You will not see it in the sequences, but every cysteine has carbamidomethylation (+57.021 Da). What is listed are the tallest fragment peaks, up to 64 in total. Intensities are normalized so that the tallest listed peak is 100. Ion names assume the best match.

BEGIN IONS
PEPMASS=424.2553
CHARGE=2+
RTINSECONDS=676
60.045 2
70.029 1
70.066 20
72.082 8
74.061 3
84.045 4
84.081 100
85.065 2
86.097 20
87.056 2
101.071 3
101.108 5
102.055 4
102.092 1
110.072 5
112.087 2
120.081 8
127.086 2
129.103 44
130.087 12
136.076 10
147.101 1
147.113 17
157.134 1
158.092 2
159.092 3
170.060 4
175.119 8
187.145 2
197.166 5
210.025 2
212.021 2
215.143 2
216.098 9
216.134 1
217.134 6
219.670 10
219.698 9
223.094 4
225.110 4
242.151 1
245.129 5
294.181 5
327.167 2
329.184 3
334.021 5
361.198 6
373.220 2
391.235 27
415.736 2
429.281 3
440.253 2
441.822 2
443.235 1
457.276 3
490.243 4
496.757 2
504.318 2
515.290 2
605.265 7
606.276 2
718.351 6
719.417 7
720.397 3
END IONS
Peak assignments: imm K-NH3 (84.08), y1-H2O (129.10), y3 (391.24), imm L/I (86.10), imm P (70.07), y1 (147.11), y1-NH3 (130.09), imm F (120.08), y2 (294.18), a1 (101.11), imm Q-NH3 (84.05), SQI internal (329.18), b4 (457.28), a4 (429.28), imm Q (101.07), y4 (504.32), b3-NH3 (327.17), b4-NH3 (440.25), y3-H2O (373.22), imm S (60.05), b2 (216.13)
Match: KSQIPFK (0.99)
Modifications: none
Calculated monoisotopic mass: 846.4963 Da
Explained intensity: 63%
Cleavages seen: 5 of 6
Precursor neutral mass: 846.496 Da

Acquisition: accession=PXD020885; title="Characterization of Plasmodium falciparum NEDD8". Derived from Saccharomyces cerevisiae. Experimental condition: strain: BY4741; material: anti-HA immunoprecipitate of cell lysate; genotype: rub1 deletion expressing HA-tagged P. falciparum NEDD8; treatment: anti-HA immunoprecipitation; medium: YPD; extract: in-gel tryptic digest. Protein cleavage by trypsin. Fragmentation by HCD; spectra measured on Q Exactive HF.